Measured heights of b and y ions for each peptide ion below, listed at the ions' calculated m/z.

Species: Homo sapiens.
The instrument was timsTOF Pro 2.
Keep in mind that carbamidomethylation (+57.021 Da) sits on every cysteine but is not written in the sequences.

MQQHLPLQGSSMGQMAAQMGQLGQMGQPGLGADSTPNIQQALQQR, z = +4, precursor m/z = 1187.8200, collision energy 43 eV
- (303.1775 73) y2
- (544.3202 59) y4
- (598.3307 85) y10++
- (638.3079 100) b5
- (735.3607 51) b6
- (743.4159 68) y6
- (827.8785 73) b15++
- (871.4744 74) y7
- (947.4925 32) y18++
- (1195.6542 39) y10
- (1198.0928 54) y23++
- (1338.6293 30) b12
- (1383.7339 28) y12
- (1428.1476 93) b27++

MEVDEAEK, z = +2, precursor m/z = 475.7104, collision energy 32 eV
- (276.1554 62) y2
- (347.1925 48) y3
- (475.1857 47) b4
- (476.2351 70) y4
- (591.2620 76) y5
- (690.3304 100) y6
- (819.3730 41) y7

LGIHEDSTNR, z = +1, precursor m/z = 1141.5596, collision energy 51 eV
- (477.2416 100) y4
- (550.2984 36) b5
- (592.2686 40) y5
- (665.3253 91) b6
- (967.4479 30) b9

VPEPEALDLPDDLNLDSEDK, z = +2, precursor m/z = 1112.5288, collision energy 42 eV
- (326.1711 73) b3
- (478.2144 87) y4
- (552.2664 41) b5
- (593.2413 49) y5
- (623.3035 59) b6
- (736.3876 54) b7
- (851.4146 89) b8
- (964.4986 15) b9
- (1048.4794 100) y9
- (1260.5590 28) y11
- (1672.7913 11) y15

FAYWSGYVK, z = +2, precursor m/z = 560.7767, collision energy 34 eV
- (219.1128 33) b2
- (246.1812 66) y2
- (409.2445 53) y3
- (466.2660 92) y4
- (553.2980 100) y5
- (568.2554 39) b4
- (739.3774 52) y6
- (902.4407 39) y7
- (973.4778 45) y8

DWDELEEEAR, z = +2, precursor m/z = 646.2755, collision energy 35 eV
- (246.1561 24) y2
- (302.1135 38) b2
- (375.1987 48) y3
- (417.1405 63) b3
- (504.2412 95) y4
- (546.1830 32) b4
- (633.2839 100) y5
- (659.2672 6) b5
- (746.3679 73) y6
- (788.3098 12) b6
- (875.4105 85) y7
- (990.4374 79) y8
- (1046.3949 2) b8

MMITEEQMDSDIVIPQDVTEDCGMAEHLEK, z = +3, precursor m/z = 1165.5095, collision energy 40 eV
- (606.2626 39) b5
- (655.3409 61) y5
- (710.2976 17) y12++
- (726.3781 22) y6
- (735.3052 63) b6
- (863.3638 32) b7
- (881.3746 65) y15++
- (914.4400 43) y8
- (929.9009 100) y16++
- (986.4430 56) y17++
- (1035.9772 80) y18++
- (1092.5192 35) y19++
- (1109.4312 17) b9
- (1150.0327 60) y20++
- (1189.4977 55) y10
- (1251.0621 41) y22++
- (1316.5824 39) y23++
- (1424.5742 51) b12
- (1509.6543 60) y26++
- (1523.6426 11) b13
- (1636.7267 52) b14

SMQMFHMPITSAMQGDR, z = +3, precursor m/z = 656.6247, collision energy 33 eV
- (219.0798 100) b2
- (290.1459 70) y2
- (347.1384 83) b3
- (347.1674 36) y3
- (475.2260 65) y4
- (495.7033 55) b8++
- (606.2664 32) y5
- (677.3035 32) y6
- (762.3062 7) b6
- (764.3356 37) y7
- (865.3832 62) y8
- (875.3971 46) y15++
- (893.3467 38) b7
- (897.3775 30) b16++
- (1075.5200 32) y10
- (1103.4835 48) b9
- (1206.5605 42) y11

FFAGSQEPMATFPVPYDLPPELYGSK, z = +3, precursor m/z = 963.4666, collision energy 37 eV
- (445.7346 94) y8++
- (567.3137 100) y5
- (689.8481 76) y12++
- (890.4618 79) y8
- (995.4291 60) b9
- (1003.5459 54) y9
- (1118.5729 9) y10
- (1167.5139 31) b11
- (1378.6890 41) y12

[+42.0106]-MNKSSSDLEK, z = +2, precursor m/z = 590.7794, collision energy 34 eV
- (590.2603 100) b5
- (591.2985 93) y5
- (678.3304 41) y6
- (765.3625 38) y7
- (893.4575 70) y8
- (905.4033 41) b8
- (1007.5004 76) y9